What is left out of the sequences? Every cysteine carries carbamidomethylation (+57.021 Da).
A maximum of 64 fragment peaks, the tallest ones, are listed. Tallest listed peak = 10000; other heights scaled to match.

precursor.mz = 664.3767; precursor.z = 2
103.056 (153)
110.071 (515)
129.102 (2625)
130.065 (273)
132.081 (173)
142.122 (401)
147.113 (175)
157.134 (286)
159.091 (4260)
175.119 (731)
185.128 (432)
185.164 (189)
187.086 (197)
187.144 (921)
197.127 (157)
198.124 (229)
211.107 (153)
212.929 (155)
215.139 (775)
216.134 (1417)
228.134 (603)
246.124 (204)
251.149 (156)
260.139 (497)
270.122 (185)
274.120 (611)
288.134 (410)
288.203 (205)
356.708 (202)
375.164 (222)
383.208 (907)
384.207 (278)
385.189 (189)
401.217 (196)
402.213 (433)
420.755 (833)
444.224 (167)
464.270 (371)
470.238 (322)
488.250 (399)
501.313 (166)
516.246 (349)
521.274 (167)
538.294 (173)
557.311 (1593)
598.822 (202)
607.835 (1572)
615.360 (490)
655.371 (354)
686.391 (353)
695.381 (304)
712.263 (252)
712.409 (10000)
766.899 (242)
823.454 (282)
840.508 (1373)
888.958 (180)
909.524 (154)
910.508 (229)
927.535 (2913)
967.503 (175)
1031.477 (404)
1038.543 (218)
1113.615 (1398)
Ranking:
#1 ITWSKPNVNLR (secure)
PTMs: none | Elemental formula: C60H98N18O16 | Precursor error: -1.5 ppm | Explained intensity: 78% | Cleavages seen: 9 of 10 | Protein match: Titin (Ttn, A2ASS6) | Location: 21514-21524 | Taxon: Mus musculus | Measured neutral mass: 1326.739 Da | Order taken from the database: V8-N9
Ion assignments: 159.091 is W immonium | 175.119 is y1 | 187.144 is a2 | 197.127 is b2-H2O | 198.124 is int. SK-H2O | 215.139 is b2 | 216.134 is int. SK | 246.124 is int. WS-CO | 260.139 is int. TW-CO | 270.122 is int. TW-H2O | 274.120 is int. WS | 288.134 is int. TW | 288.203 is y2 | 356.708 is y6++ | 375.164 is int. TWS | 383.208 is b3-H2O | 401.217 is b3 | 402.213 is int. WSK | 420.755 is y7++ | 464.270 is y8++ | 470.238 is b4-H2O | 488.250 is b4 | 501.313 is y4 | 538.294 is int. PNVNL | 557.311 is y9++ | 607.835 is y10++ | 615.360 is y5 | 655.371 is precursor-H2O++ | 695.381 is b6-H2O | 712.409 is y6 | 840.508 is y7 | 909.524 is y8-H2O | 910.508 is y8-NH3 | 927.535 is y8 | 1113.615 is y9
Likely interfering peptide: INMAHLCIAGSHAVNGVAR, 3+, precursor 664.34. Ions: 228.134 is b2 | 686.391 is y7 | 823.454 is y8 | 967.503 is y10 | 1038.543 is y11

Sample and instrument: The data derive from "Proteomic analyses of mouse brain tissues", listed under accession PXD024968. organism=Mus musculus. Peptides were produced with trypsin as the protease. Fragmentation: HCD; instrument: Q Exactive HF.